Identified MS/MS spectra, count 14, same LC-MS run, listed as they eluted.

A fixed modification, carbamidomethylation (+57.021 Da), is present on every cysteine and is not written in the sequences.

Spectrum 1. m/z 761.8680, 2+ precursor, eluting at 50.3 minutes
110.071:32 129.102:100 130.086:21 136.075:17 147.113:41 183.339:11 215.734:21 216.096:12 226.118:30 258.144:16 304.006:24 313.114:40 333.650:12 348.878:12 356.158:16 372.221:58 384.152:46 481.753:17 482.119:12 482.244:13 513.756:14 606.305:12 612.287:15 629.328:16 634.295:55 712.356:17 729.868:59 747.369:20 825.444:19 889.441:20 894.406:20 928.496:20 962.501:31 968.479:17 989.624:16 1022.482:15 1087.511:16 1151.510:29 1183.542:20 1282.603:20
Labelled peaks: 110.071: immonium H, 129.102: y1-18, 130.086: y1-17, 147.113: y1, 226.118: int. PQ, 258.144: y2-17, 313.114: b4, 356.158: a5, 372.221: y3, 384.152: b5, 481.753: y8-64^2+, 513.756: y8^2+, 612.287: y5-17, 629.328: y5, 634.295: b7, 729.868: precursor-64^2+, 747.369: b8, 825.444: y7-64, 889.441: y7, 894.406: b9, 962.501: y8-64, 1022.482: b10, 1087.511: b11-64, 1151.510: b11
Candidates: {"(pyro)-QSGGAIHIM(ox)QEPQK": "99%"}
Explained intensity: 74%
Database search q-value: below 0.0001
Organism: Helicobacter cinaedi

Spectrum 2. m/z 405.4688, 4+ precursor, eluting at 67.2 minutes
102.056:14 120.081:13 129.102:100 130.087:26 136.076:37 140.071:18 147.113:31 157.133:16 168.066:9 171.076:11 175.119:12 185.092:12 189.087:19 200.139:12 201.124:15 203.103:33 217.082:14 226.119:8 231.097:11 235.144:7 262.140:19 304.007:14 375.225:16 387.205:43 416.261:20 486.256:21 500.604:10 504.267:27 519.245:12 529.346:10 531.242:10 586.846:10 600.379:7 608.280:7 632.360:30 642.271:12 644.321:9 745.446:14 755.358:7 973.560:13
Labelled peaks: 102.056: immonium E, 129.102: y1-18, 130.087: y1-17, 147.113: y1, 203.103: a2, 231.097: b2, 262.140: y2, 375.225: y3, 486.256: y4-18, 504.267: y4, 586.846: y10^2+, 632.360: y5, 745.446: y6, 973.560: y8
Candidates: {"TESEAKDIIKELDK": "99%"}
Explained intensity: 50%
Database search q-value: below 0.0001

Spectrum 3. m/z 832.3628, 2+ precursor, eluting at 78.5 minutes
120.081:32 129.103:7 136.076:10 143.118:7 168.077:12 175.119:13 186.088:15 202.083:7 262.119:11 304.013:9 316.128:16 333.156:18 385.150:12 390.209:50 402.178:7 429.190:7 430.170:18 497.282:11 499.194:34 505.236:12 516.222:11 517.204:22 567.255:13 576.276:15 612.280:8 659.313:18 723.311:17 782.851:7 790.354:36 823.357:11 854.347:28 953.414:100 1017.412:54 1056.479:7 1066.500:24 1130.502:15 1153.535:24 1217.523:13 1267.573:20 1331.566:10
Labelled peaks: 120.081: immonium F, 136.076: immonium Y, 168.077: b2-18, 175.119: y1, 186.088: b2, 202.083: int. NS, 262.119: int. FN, 316.128: b3-17, 333.156: b3, 390.209: y4, 429.190: b4-18, 430.170: b4-17, 505.236: y5, 516.222: b5-18, 517.204: b5-17, 576.276: y6, 659.313: y7-64, 723.311: y7, 790.354: y8-64, 823.357: precursor-18^2+, 854.347: y8, 953.414: y9-64, 1017.412: y9, 1066.500: y10-64, 1130.502: y10, 1153.535: y11-64, 1217.523: y11, 1267.573: y12-64, 1331.566: y12
Candidates: {"QGFNSIYMM(ox)ADSGAR": "95%"}
Explained intensity: 84%
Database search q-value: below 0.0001
Organism: Helicobacter cinaedi

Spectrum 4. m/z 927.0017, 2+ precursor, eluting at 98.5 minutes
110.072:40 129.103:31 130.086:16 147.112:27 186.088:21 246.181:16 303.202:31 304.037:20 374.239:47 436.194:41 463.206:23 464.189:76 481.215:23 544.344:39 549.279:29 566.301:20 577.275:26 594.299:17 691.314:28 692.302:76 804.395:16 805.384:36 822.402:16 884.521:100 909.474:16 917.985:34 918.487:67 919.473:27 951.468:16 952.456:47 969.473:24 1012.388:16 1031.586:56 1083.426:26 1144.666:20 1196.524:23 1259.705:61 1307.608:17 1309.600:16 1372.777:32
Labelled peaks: 110.072: immonium H, 129.103: y1-18, 130.086: y1-17, 147.112: y1, 246.181: y2, 303.202: y3, 374.239: y4, 463.206: b5-18, 464.189: b5-17, 481.215: b5, 544.344: y6, 566.301: a6, 577.275: b6-17, 594.299: b6, 691.314: b7-18, 692.302: b7-17, 804.395: b8-18, 805.384: b8-17, 822.402: b8, 884.521: y10, 917.985: precursor-18^2+, 918.487: precursor-17^2+, 951.468: b9-18, 952.456: b9-17, 969.473: b9, 1031.586: y11, 1144.666: y12, 1259.705: y13, 1372.777: y14
Candidates: {"QTGGHIDIFPTAAGLAGVK": "99%"}
Explained intensity: 81%
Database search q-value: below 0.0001

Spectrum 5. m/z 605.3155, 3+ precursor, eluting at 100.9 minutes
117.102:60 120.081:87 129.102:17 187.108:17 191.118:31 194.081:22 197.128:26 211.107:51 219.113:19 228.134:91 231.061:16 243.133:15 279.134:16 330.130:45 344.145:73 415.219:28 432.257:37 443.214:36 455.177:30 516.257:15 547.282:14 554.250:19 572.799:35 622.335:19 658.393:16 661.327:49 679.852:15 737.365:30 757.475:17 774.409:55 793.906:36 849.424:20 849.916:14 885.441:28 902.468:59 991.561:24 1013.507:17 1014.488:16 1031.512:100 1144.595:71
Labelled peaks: 129.102: y1-18, 211.107: b2-17, 228.134: b2, 231.061: int. DD, 243.133: int. LE, 330.130: int. DDV, 344.145: int. IDD, 432.257: y3, 443.214: int. IDDV, 516.257: y8^2+, 547.282: y4, 554.250: b5-17, 572.799: y9^2+, 622.335: y10^2+, 661.327: y5, 679.852: y11^2+, 737.365: y12^2+, 774.409: y6, 793.906: y13^2+, 849.424: y14-17^2+, 885.441: y7-17, 902.468: y7, 1013.507: y8-18, 1014.488: y8-17, 1031.512: y8, 1144.595: y9
Candidates: {"VQIDDVLEQLNDREK": "99%"}
Explained intensity: 71%
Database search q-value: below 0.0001
Organism: Helicobacter cinaedi

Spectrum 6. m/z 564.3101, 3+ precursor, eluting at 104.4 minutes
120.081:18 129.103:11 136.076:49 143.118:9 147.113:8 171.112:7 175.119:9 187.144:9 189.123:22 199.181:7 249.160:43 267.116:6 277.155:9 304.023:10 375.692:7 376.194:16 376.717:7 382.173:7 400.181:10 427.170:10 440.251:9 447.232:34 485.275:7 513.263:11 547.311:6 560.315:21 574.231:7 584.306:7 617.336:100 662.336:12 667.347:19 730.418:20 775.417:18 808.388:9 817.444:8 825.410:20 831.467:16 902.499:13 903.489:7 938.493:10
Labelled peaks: 136.076: immonium Y, 143.118: int. IG-28, 171.112: int. IG, 175.119: y1, 249.160: a2, 277.155: b2, 376.194: y3, 400.181: int. PSGSA, 447.232: y4, 513.263: int. PSGSAL, 560.315: y5, 617.336: y6, 730.418: y7, 831.467: y8, 902.499: y9
Candidates: {"YLPSGSALATIGLASNR": "99%"}
Explained intensity: 58%
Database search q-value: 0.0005
Organism: Helicobacter cinaedi

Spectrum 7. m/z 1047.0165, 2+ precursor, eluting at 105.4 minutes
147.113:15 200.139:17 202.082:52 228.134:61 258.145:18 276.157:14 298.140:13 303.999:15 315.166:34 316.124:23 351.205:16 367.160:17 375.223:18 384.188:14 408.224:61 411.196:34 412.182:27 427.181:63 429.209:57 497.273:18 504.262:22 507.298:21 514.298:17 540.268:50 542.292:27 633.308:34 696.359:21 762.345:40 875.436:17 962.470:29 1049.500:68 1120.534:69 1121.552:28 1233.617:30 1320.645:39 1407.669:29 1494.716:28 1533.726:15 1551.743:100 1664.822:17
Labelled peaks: 147.113: y1, 200.139: a2, 202.082: int. NS, 228.134: b2, 258.145: y2-18, 276.157: y2, 298.140: b3-17, 315.166: b3, 316.124: int. NSN, 375.223: y3, 411.196: b4-18, 412.182: b4-17, 429.209: b4, 504.262: y4, 514.298: a5, 542.292: b5, 633.308: y5, 762.345: y6, 875.436: y7, 962.470: y8, 1049.500: y9, 1120.534: y10, 1233.617: y11, 1320.645: y12, 1407.669: y13, 1494.716: y14, 1533.726: y15-18, 1551.743: y15, 1664.822: y16
Candidates: {"INSNIGSSSLASSIEEEVEK": "99%"}
Explained intensity: 75%
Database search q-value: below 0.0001
Organism: Helicobacter cinaedi

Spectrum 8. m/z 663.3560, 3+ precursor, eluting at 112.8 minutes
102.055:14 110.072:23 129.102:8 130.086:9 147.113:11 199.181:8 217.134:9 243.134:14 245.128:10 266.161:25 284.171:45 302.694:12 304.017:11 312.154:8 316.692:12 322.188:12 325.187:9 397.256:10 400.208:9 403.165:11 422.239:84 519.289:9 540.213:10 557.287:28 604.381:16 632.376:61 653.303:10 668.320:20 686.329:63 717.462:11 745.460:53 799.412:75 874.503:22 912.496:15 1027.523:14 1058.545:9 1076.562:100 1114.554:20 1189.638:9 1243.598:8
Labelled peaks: 102.055: immonium E, 110.072: immonium H, 129.102: y1-18, 130.086: y1-17, 147.113: y1, 243.134: int. LE, 266.161: y2-18, 284.171: y2, 325.187: int. PLN, 397.256: y3, 400.208: y6^2+, 403.165: int. IEC, 422.239: b4, 519.289: b5, 557.287: y4, 604.381: a6, 632.376: b6, 668.320: y5-18, 686.329: y5, 717.462: a7, 745.460: b7, 799.412: y6, 874.503: b8, 912.496: y7, 1027.523: y8, 1058.545: b10-18, 1076.562: b10, 1114.554: y9, 1189.638: b11, 1243.598: y10
Candidates: {"PPLNPLLESDIIECIHK": "99%"}
Explained intensity: 89%
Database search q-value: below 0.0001
Organism: Helicobacter cinaedi

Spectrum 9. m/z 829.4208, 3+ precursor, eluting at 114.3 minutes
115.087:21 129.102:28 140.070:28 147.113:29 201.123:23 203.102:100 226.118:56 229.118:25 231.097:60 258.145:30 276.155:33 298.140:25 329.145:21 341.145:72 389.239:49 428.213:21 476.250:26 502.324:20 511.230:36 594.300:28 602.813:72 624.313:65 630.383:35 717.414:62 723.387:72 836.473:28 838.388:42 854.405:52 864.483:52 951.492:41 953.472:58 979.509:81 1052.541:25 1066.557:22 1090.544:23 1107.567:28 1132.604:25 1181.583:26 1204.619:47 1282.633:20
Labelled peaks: 129.102: y1-18, 147.113: y1, 201.123: int. ID-28, 203.102: a2, 226.118: int. PQ, 229.118: int. ID, 231.097: b2, 258.145: y2-18, 276.155: y2, 341.145: int. PQD, 389.239: y3, 502.324: y4, 511.230: int. PFEH, 594.300: y11-17^2+, 602.813: y11^2+, 624.313: int. PFEHL, 630.383: y6, 717.414: y7, 723.387: int. PFEHLV, 854.405: b7, 864.483: y8, 953.472: b8, 979.509: y9, 1066.557: b9, 1090.544: y10-17, 1107.567: y10, 1181.583: b10, 1204.619: y11, 1282.633: b11
Candidates: {"TEPFEHLVIDTPQDFSGAIIEK": "99%"}
Explained intensity: 81%
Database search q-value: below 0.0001

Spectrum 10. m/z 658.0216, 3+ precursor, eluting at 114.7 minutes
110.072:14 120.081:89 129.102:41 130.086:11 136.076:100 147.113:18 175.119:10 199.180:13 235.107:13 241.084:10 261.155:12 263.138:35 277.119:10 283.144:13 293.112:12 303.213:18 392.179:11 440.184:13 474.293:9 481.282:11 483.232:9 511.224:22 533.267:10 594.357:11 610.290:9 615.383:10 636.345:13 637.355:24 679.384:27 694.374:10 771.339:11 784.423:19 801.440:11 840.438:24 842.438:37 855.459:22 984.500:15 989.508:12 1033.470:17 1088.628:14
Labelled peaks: 129.102: y1-18, 130.086: y1-17, 136.076: immonium Y, 147.113: y1, 261.155: y2, 481.282: b5, 594.357: b6, 615.383: y6, 784.423: y8-17, 801.440: y8
Candidates: {"APLAQIATNAGYDAGVVVNK": "90%"}
Explained intensity: 31%
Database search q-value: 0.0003
Organism: Helicobacter cinaedi

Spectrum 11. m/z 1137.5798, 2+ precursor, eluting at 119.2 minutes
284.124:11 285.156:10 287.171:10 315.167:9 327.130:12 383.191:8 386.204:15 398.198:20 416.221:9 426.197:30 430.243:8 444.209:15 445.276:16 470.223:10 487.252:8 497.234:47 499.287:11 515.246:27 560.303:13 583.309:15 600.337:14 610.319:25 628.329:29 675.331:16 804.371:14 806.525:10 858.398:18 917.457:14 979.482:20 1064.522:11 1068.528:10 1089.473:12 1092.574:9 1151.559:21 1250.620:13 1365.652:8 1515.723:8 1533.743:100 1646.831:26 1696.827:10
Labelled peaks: 284.124: int. PAD, 285.156: int. GGVA, 315.167: int. TGGV, 327.130: b4-18, 383.191: int. PADV, 426.197: b5-18, 444.209: b5, 445.276: y4, 470.223: int. PADVS, 487.252: a6, 497.234: b6-18, 515.246: b6, 560.303: y5, 600.337: a7, 610.319: b7-18, 628.329: b7, 675.331: y6, 804.371: y7, 917.457: y8, 1064.522: y9, 1151.559: y10, 1250.620: y11, 1365.652: y12, 1515.723: y14-18, 1533.743: y14, 1646.831: y15, 1696.827: b17-18
Candidates: {"ETGGVAILPADVSFLEDDGLQK": "99%"}
Explained intensity: 76%
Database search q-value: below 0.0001

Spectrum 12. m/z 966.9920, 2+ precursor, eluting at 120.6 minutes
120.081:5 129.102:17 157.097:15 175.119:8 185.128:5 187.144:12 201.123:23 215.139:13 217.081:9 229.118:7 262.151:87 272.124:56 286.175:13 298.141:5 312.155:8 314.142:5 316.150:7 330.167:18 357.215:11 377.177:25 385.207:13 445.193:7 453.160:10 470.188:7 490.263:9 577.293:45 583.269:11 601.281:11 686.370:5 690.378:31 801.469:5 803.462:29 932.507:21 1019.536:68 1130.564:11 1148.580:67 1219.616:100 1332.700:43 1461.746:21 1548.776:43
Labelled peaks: 129.102: a2, 157.097: b2, 175.119: y1, 185.128: int. LA, 201.123: int. IS, 217.081: int. SE, 229.118: int. DI, 262.151: y2, 272.124: b3, 298.141: int. DIS-18, 312.155: int. ISE-18, 316.150: int. DIS, 330.167: int. ISE, 357.215: a4, 377.177: y3, 385.207: b4, 445.193: int. DISE, 490.263: y4, 577.293: y5, 583.269: b6-18, 601.281: b6, 690.378: y6, 803.462: y7, 932.507: y8, 1019.536: y9, 1130.564: y10-18, 1148.580: y10, 1219.616: y11, 1332.700: y12, 1461.746: y13, 1548.776: y14
Candidates: {"GVDISELAESEILSIDSR": "99%"}
Explained intensity: 92%
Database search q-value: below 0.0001
Organism: Helicobacter cinaedi

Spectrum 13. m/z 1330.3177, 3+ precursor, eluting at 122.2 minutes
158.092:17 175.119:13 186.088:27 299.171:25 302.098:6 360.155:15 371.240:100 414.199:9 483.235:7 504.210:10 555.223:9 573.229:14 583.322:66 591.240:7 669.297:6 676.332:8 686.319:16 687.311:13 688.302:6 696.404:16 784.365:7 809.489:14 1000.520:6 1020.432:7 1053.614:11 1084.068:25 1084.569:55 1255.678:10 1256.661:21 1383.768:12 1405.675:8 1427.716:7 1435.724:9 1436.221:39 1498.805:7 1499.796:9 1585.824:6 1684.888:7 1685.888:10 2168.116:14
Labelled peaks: 158.092: a2, 175.119: y1, 186.088: b2, 299.171: b3, 302.098: int. DEG, 360.155: int. PFD, 371.240: y3, 414.199: b4, 483.235: int. PAWQ, 504.210: int. PFDGS, 583.322: y5, 591.240: int. PFDGSS, 696.404: y6, 809.489: y7, 1020.432: b10, 1053.614: y9, 1084.068: y19^2+, 1084.569: y19^2+ isotope, 1255.678: y11, 1383.768: y12, 1435.724: y26^2+, 1498.805: y13, 1499.796: y13 isotope, 1684.888: y15, 1685.888: y15 isotope
Candidates: {"NAIDEGSFEGVPFDGSSIPAWQSVDKSDMILIPDPVR": "90%"}
Explained intensity: 73%
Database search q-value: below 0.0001
Organism: Helicobacter cinaedi

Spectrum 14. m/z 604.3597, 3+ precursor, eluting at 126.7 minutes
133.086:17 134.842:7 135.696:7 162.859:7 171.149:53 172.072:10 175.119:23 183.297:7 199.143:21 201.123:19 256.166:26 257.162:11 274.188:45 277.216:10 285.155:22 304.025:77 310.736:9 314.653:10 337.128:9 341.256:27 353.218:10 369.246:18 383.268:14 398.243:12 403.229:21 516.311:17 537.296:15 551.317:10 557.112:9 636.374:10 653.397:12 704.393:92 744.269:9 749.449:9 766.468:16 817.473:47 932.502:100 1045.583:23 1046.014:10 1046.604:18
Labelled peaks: 171.149: a2, 172.072: int. GN, 175.119: y1, 199.143: b2, 201.123: int. SI, 256.166: b3, 257.162: y2-17, 274.188: y2, 285.155: int. IGN, 341.256: a4, 369.246: b4, 403.229: y3, 516.311: y4, 636.374: b7-17, 653.397: b7, 704.393: y6, 749.449: b8-17, 766.468: b8, 817.473: y7, 932.502: y8, 1045.583: y9
Candidates: {"VVGIIGNLLDLTSIEVR": "99%"}
Explained intensity: 70%
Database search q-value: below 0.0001

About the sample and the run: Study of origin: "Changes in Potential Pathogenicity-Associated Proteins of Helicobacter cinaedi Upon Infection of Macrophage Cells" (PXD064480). Sample source (organism): Helicobacter cinaedi CCUG 18818 = ATCC BAA-847. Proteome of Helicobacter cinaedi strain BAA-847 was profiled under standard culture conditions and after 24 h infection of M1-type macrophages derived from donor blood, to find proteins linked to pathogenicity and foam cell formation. The sample: strain: ATCC BAA-847. Digestion enzyme: trypsin. For these measurements the instrument was Q Exactive HF.